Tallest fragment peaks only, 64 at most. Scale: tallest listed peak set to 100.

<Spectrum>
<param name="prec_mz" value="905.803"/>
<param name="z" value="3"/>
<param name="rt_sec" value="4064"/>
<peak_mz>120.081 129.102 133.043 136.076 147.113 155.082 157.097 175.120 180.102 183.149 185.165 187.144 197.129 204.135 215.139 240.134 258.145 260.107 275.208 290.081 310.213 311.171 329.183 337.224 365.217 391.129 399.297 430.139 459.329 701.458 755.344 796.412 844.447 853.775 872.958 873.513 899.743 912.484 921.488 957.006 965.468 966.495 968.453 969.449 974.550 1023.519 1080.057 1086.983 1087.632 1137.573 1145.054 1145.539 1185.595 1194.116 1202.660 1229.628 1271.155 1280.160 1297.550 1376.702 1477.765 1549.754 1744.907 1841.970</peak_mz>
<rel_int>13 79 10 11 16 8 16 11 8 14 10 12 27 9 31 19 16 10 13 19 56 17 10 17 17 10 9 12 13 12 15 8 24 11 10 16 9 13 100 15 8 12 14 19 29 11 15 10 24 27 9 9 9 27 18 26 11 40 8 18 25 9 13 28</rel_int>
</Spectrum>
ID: (carb)-ITALDLNPERTELLSC(cam)SRDDLLK
Assignment confidence: good, 90%
Modified residues: carbamylation on the N-terminus and carbamidomethylation on C16
Monoisotopic mass: 2714.3909 Da
Share of listed intensity explained: 36%
Bond coverage: 9 of 22
Protein match: Autophagy-related protein 16-1 (ATG16L1, Q676U5)
Position in protein: 491-513
Taxon: Homo sapiens
Order not shown by the fragments: P8-D20
Annotation: 147.113 [y1], 187.144 [y3^2+], 966.495 [y16^2+], 1023.519 [y17^2+], 1080.057 [y18^2+], 1137.573 [y19^2+], 1194.116 [y20^2+], 796.412 [y20^3+], 1229.628 [y21^2+], 1280.160 [y22^2+], 853.775 [y22^3+], 157.097 [b1], 258.145 [b2], 329.183 [b3], 844.447 [y14-18^2+], 1185.595 [y20-17^2+], 1271.155 [y22-18^2+], 240.134 [b2-18], 311.171 [b3-18], 129.102 [a1], 133.043 [imm(C(cam))]

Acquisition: The biological material was derived from Homo sapiens. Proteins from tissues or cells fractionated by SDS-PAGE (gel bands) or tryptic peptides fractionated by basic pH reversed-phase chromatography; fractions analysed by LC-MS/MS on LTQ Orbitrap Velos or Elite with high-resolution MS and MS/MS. Recorded for this sample: clinical group: histologically normal; time: adult; material: natural killer cells; extract: basic reversed-phase peptide fractionation; method: basic reversed-phase fractionation, LTQ Orbitrap Elite; fraction: 01. Enzyme used for proteolysis: trypsin. Ions fragmented via HCD.